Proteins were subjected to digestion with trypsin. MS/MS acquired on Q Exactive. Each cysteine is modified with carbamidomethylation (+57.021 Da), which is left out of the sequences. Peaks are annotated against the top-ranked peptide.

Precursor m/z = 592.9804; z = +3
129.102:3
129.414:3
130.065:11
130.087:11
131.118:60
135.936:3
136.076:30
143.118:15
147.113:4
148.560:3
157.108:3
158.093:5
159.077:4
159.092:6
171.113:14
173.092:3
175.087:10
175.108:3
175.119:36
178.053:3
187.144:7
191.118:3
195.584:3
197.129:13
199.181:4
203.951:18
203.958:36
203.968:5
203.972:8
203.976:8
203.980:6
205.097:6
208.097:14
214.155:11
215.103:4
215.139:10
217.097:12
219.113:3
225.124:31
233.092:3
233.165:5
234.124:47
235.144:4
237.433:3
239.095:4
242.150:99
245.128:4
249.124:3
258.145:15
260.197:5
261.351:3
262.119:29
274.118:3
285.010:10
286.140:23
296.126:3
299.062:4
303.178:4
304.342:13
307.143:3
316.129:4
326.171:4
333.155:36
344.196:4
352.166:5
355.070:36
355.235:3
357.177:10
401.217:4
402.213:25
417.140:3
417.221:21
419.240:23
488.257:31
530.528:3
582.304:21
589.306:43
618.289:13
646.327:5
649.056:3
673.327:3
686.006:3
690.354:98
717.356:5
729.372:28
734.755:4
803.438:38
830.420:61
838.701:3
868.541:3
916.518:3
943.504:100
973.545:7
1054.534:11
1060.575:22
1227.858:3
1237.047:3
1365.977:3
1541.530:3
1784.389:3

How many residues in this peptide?
17 residues in total.

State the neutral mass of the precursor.
1775.919 Da, obtained as 3 × (m/z − 1.00728).

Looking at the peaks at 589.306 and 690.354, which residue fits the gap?
A difference of 101.048 is observed; it matches threonine (T), residue mass 101.048.

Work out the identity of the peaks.
157.108 -> y(1)-H2O, 158.093 -> y(1)-NH3, 175.119 -> y(1), 234.124 -> a(2), 258.145 -> internal-AVS, 262.119 -> b(2), 286.140 -> internal-AVD, 303.178 -> y(2), 316.129 -> b(3)-NH3, 333.155 -> b(3), 357.177 -> internal-AVDA, 417.221 -> y(3), 488.257 -> y(4), 589.306 -> y(5), 618.289 -> b(6), 673.327 -> y(6)-NH3, 690.354 -> y(6), 717.356 -> b(7), 803.438 -> y(7), 916.518 -> y(8), 973.545 -> y(9), 1060.575 -> y(10)

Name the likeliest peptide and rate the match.
1. NFAVDAVSGLITTANQR (confident, 99%)

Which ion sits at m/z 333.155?
m/z 333.155 = b(3); the first 3 residues (NFA), charge 1+.

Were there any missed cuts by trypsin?
There are none.

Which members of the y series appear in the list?
y1, y2, y3, y4, y5, y6, y7, y8, y9 and y10.

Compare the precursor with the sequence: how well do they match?
The mass error is +1.6 ppm, as the calculated m/z is 592.9795.